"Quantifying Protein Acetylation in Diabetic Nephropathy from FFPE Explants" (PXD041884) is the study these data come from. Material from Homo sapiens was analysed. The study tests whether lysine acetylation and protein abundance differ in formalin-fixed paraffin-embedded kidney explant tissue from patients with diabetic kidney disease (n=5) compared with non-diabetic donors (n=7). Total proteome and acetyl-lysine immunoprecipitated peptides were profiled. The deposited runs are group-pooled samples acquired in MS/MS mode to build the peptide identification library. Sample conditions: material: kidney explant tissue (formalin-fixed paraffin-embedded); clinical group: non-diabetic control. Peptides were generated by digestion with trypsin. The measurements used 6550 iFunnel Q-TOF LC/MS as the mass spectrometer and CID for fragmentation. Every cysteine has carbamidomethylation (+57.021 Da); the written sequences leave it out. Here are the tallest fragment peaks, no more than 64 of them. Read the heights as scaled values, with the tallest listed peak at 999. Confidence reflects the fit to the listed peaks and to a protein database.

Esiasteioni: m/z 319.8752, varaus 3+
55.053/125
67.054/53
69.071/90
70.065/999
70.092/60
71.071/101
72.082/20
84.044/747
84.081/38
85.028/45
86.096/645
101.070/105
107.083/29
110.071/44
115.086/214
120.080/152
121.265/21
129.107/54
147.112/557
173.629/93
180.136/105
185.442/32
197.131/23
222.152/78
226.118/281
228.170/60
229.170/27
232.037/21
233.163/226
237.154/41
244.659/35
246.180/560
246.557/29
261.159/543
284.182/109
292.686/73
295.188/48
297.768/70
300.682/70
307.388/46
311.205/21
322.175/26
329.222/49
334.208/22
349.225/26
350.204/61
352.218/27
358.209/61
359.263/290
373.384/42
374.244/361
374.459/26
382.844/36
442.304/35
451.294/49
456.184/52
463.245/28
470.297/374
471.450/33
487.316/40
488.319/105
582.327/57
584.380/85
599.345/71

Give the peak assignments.
147.112 [y1], 246.180 [y2], 359.263 [y3], 180.136 [y3++], 487.316 [y4], 584.380 [y5], 292.686 [y5++], 349.225 [y6++], 261.159 [b2], 374.244 [b3], 599.345 [b5], 228.170 [y2-H2O], 470.297 [y4-NH3], 284.182 [y5-NH3++], 582.327 [b5-NH3], 233.163 [a2], 226.118 [internal PQ], 70.065 [imm(P)], 72.082 [imm(V)], 84.044 [imm(Q-NH3)], 84.081 [imm(K-NH3)], 86.096 [imm(L/I)], 101.070 [imm(Q)], 120.080 [imm(F)]

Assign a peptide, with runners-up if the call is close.
FIIPQIVK
Estimated confidence: 99%